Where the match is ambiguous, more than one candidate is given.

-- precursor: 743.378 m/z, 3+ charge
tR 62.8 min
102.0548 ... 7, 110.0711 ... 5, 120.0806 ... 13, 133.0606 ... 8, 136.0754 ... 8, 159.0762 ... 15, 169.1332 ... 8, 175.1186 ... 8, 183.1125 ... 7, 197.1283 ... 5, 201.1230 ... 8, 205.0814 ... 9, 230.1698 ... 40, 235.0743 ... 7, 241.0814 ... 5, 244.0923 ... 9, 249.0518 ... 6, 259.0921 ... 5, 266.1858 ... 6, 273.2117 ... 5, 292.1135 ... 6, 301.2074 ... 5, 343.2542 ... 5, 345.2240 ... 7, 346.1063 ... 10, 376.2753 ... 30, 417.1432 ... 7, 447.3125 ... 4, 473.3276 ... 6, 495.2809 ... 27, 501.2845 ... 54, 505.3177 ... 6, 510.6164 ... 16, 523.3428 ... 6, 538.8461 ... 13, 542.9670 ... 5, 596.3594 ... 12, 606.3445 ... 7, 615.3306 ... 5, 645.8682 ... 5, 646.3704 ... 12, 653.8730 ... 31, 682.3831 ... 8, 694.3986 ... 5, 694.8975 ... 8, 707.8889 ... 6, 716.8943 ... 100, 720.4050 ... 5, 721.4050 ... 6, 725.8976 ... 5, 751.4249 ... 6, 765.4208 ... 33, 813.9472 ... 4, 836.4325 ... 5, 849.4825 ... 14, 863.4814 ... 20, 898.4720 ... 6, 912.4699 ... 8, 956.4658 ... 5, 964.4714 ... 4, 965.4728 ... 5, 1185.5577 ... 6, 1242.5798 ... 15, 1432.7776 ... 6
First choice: (tmt)-AASFLK(tmt)DDGS(ph)PPVLSAD
Match confidence: 99%
Molecular formula: C90[13C]8H157N20[15N]2O34P
Share of listed intensity explained: 44%
From protein: Serine/threonine-protein kinase RIO3 (Riok3, Q9DBU3)
Precursor neutral mass: 2227.112 Da
Residues whose order the peaks leave open: A2-F4, L5-K6, S10-V13, A16-D17
Marked peaks: immonium F 120.0806, y2 205.0814, intact tag 230.1698, a1 273.2117, y3 292.1135, b1 301.2074, b6++ 538.8461, b7++ 596.3594, b4 606.3445, b8++ 653.8730, b9++ 682.3831, b10-H3PO4++ 716.8943, b11-H3PO4++ 765.4208, b12-H3PO4++ 813.9472, b13-H3PO4++ 863.4814, b13++ 912.4699, y16++ 964.4714, b10-H3PO4 1432.7776

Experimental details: Origin (species): Mus musculus. The study asks how the natural compound Corylin delays aging in mice, using proteome, phosphoproteome and lysine acetylome profiling of quadriceps, kidney and liver from male and female mice. Young, aged, and aged Corylin-treated mice are compared, with samples multiplexed by TMT 10-plex labeling alongside a pooled reference channel. These runs are the phosphoproteome part. Recorded for this sample: strain: C57BL/6J; material: quadriceps muscle; extract: TiO2 phosphopeptide enrichment (acetyl-lysine flow-through); sex: female; mixed groups: young, aged, aged + Corylin, pooled reference. The digestion used trypsin. Data were collected on Orbitrap Fusion Lumos.